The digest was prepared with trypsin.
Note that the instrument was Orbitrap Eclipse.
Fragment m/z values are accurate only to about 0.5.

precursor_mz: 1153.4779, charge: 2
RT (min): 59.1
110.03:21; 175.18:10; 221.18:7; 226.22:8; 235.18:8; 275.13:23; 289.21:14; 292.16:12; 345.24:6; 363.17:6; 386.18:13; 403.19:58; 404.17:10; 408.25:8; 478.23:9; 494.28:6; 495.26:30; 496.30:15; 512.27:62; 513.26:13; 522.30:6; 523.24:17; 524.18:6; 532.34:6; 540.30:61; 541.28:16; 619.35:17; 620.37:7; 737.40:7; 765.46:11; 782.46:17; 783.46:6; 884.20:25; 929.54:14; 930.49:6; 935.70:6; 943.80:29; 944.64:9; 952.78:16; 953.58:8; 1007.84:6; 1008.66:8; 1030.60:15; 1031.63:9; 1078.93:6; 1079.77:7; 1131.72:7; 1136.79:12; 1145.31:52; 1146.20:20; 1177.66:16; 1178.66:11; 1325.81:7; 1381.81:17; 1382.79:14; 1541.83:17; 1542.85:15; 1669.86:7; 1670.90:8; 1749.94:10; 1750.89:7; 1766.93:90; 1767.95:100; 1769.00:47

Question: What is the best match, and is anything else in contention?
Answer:
  C[Carbamidomethyl]NQHPQC[Carbamidomethyl]GFFTFYSNENR 0.99

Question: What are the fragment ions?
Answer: 175.18: y1, 289.21: y2, 532.34: y4, 782.46: y6, 929.54: y7, 1030.60: y8, 1177.66: y9, 1381.81: y11, 1541.83: y12, 1766.93: y14, 884.20: y14(2+), 952.78: y15(2+), 275.13: b2, 403.19: b3, 540.30: b4, 765.46: b6, 1749.94: y14-NH3, 943.80: y15-H2O(2+), 1007.84: y16-H2O(2+), 386.18: b3-NH3, 522.30: b4-H2O, 523.24: b4-NH3, 1670.90: b13-NH3, 512.27: a4, 737.40: a6, 619.35: y5 or b5-H2O, 110.03: immonium H, 404.17: b3+i, 524.18: b4-NH3+i, 541.28: b4+i, 783.46: y6+i, 930.49: y7+i, 1031.63: y8+i, 1178.66: y9+i, 1382.79: y11+i, 1542.85: y12+i, 1750.89: y14-NH3+i, 1767.95: y14+i

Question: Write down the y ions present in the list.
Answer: y1, y2, y4, y6, y7, y8, y9, y11, y12, y14 and y15.

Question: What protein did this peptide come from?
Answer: Microneme protein MIC17A (MIC17A, S8GIC9), residues 83 to 100.